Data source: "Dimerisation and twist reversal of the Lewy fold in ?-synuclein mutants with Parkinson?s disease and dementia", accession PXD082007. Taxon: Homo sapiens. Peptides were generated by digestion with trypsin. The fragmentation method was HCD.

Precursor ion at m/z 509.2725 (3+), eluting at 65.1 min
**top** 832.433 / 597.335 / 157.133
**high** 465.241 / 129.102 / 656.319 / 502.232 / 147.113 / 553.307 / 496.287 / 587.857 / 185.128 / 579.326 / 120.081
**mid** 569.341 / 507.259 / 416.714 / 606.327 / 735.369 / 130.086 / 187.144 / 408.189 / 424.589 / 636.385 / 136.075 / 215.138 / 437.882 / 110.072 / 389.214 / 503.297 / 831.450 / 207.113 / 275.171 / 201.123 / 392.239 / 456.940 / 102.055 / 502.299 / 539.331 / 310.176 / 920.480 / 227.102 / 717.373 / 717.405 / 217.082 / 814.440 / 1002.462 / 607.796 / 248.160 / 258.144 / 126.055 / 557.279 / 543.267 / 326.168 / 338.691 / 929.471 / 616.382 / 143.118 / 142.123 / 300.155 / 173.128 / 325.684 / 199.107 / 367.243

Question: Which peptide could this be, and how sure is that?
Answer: RPLETPPEVVC(cam)TK
ID confidence: 99%

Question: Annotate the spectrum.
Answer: 102.055 -> imm E, 129.102 -> y_1-18, 130.086 -> y_1-17, 147.113 -> y_1, 199.107 -> internal TP, 227.102 -> internal PE, 248.160 -> y_2, 326.168 -> internal PEV, 338.691 -> b_6-18(2+), 367.243 -> b_3, 408.189 -> y_3, 416.714 -> y_7(2+), 465.241 -> y_8(2+), 496.287 -> b_4, 507.259 -> y_4, 569.341 -> a_5, 579.326 -> b_5-18, 597.335 -> b_5, 606.327 -> y_5, 735.369 -> y_6, 920.480 -> b_8, 929.471 -> y_8

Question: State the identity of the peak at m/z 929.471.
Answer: Ion y_8 is the peak at m/z 929.471: the last 8 residues (PPEVVCTK), charge 1+.

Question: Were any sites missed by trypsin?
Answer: The peptide contains none.

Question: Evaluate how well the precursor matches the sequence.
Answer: -0.9 ppm, based on a calculated m/z of 509.2729.

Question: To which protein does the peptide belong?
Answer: RNA-binding protein Nova-2 (NOVA2, Q9UNW9), residues 11 to 23.